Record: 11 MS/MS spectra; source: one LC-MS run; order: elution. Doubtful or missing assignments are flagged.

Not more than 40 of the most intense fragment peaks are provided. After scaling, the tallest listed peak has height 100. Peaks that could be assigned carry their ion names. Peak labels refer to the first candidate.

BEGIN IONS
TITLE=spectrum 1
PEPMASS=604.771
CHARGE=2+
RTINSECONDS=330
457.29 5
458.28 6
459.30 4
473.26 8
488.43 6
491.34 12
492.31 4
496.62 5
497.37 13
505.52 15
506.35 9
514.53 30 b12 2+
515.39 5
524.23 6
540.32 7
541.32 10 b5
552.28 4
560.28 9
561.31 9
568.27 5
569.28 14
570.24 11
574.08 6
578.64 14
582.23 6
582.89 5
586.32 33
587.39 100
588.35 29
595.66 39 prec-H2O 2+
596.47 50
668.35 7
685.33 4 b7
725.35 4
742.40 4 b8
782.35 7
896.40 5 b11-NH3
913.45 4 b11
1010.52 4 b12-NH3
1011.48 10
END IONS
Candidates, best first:
1) QNR[Dimethyl]GGGSGGGGNY (45%)

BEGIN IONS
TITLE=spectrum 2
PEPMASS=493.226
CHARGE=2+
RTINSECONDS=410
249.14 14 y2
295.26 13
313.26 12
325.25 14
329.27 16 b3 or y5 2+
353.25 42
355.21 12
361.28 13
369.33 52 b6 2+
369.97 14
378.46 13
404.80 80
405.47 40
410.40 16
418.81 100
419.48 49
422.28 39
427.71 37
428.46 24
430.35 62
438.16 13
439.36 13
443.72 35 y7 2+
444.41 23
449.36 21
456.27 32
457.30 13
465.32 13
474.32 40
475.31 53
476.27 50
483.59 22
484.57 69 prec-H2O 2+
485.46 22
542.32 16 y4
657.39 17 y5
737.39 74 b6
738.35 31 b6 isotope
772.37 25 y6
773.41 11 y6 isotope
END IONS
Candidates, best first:
1) VNDDRHVM (99%)

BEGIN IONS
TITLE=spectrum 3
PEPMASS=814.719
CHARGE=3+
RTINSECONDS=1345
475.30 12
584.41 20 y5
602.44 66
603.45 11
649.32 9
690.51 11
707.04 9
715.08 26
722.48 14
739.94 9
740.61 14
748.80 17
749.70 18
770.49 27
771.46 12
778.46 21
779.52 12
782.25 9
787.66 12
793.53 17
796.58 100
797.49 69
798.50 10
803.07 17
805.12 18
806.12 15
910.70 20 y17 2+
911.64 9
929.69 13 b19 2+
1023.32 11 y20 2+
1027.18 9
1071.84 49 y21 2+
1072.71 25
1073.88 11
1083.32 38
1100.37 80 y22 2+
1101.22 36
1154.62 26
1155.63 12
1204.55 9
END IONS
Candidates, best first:
1) NQGPPGAPPHAGGPPPHQYPPQGW picked at isotope +1 (70%)

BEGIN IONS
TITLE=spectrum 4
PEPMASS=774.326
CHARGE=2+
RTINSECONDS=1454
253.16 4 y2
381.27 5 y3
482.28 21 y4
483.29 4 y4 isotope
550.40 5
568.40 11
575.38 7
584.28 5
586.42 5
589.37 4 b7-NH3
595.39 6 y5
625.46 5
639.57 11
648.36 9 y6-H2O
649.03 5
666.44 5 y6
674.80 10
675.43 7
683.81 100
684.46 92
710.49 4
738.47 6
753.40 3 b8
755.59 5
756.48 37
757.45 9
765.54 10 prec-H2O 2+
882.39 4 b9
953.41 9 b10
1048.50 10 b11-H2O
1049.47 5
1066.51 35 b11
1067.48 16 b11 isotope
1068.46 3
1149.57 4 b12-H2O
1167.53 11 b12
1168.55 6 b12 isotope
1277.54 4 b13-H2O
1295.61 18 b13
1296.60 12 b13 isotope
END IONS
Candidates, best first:
1) SN[Deamidated]GTGSTM[Oxidation]EALTQAY (80%)

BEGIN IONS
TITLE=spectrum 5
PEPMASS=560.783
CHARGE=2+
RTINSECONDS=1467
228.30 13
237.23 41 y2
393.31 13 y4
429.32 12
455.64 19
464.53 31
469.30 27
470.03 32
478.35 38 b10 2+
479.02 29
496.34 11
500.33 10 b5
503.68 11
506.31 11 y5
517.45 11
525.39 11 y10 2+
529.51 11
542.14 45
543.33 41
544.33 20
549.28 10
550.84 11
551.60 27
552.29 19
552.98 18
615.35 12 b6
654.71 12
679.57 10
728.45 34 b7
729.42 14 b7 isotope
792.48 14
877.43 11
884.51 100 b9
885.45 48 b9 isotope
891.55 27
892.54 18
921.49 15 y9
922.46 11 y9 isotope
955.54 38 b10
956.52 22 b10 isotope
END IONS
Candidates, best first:
1) AKN[Deamidated]GQDLGVAF (90%)

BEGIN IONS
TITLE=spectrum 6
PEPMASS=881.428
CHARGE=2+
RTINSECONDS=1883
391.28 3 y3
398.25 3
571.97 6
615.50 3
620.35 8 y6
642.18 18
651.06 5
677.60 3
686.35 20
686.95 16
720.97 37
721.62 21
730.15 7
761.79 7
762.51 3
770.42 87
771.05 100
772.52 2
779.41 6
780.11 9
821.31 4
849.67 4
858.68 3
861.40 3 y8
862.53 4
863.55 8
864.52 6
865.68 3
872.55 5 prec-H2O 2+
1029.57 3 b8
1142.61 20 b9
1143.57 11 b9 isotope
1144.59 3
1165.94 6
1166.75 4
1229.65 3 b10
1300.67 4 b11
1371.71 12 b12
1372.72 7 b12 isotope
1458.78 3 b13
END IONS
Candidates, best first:
1) QLQQQM[Oxidation]QQISAASVW (90%)

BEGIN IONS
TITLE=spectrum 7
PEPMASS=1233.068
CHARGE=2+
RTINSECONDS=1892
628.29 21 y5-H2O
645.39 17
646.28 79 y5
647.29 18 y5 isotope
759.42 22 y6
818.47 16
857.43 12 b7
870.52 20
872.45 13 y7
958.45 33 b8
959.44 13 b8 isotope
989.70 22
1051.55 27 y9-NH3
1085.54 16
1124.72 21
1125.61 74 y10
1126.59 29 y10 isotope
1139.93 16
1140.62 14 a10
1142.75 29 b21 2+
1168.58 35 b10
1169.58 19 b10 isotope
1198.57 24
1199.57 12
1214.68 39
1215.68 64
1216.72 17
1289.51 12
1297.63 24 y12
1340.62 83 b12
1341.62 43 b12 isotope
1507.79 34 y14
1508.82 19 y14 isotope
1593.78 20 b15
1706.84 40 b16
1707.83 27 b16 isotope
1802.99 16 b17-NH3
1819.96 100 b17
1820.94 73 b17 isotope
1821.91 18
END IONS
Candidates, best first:
1) ADHYQQNTPIGDGPVLLPDN[Deamidated]HY (90%)

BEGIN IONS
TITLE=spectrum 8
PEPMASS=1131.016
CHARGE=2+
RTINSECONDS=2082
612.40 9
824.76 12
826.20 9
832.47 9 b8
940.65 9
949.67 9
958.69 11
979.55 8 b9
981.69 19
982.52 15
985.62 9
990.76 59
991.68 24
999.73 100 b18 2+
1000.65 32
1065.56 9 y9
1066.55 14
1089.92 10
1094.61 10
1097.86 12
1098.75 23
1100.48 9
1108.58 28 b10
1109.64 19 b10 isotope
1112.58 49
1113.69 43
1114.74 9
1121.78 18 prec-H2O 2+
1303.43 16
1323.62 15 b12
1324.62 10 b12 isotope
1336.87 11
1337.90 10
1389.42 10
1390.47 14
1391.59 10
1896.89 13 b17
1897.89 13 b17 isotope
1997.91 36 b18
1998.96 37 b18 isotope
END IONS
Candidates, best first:
1) LVDASKAM[Oxidation]FESQSEDELTPF picked at isotope +1 (90%)

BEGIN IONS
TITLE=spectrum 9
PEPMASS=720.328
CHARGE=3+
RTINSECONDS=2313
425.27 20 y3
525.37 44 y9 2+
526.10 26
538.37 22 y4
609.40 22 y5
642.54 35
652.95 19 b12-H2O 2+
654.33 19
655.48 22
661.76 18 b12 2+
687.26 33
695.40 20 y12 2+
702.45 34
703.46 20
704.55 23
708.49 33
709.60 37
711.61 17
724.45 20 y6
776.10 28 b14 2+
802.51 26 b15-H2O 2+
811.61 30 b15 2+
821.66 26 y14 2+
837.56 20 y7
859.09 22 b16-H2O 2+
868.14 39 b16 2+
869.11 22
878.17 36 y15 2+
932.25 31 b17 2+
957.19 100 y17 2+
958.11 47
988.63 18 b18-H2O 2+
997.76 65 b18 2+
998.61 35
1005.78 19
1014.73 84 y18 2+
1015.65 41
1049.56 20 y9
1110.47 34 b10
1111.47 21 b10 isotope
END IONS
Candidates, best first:
1) MN[Deamidated]GTLDHPDQPDLDAIKMF (85%)

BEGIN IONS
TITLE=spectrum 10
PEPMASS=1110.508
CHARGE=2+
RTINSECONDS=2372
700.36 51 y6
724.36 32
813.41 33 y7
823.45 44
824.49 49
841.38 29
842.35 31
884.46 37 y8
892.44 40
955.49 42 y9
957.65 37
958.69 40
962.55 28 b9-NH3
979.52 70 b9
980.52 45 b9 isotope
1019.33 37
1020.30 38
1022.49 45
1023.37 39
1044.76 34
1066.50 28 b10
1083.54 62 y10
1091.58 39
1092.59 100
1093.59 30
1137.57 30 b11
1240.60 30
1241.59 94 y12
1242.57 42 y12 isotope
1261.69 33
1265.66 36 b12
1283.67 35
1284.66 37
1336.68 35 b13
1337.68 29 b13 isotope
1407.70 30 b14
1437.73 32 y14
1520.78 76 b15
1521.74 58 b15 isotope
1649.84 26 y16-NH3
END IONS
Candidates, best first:
1) GFVSYDNPVSAQAAIQSM[Oxidation]N[Deamidated]GF (55%)
2) GFVSYDNPVSAQAAIQ[Deamidated]SM[Oxidation]NGF (10%)

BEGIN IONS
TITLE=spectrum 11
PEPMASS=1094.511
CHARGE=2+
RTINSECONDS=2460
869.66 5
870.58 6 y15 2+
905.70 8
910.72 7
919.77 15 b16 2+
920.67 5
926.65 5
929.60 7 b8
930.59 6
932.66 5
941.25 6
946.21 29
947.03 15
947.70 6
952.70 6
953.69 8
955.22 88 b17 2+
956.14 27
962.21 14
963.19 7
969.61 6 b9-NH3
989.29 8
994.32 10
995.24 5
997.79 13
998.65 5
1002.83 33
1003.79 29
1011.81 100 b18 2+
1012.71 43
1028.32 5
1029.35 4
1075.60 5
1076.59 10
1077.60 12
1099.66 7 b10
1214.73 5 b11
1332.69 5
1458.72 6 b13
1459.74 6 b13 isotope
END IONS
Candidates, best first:
1) AVNYPLRDGIDDESYEAIF picked at isotope +1 (90%)

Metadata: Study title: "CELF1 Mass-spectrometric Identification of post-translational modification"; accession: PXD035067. Organism of origin: Homo sapiens. Protein digestion was performed with chymotrypsin. Instrument: Orbitrap Fusion Lumos, CID. MS2 resolution: low (0.5 m/z tolerance).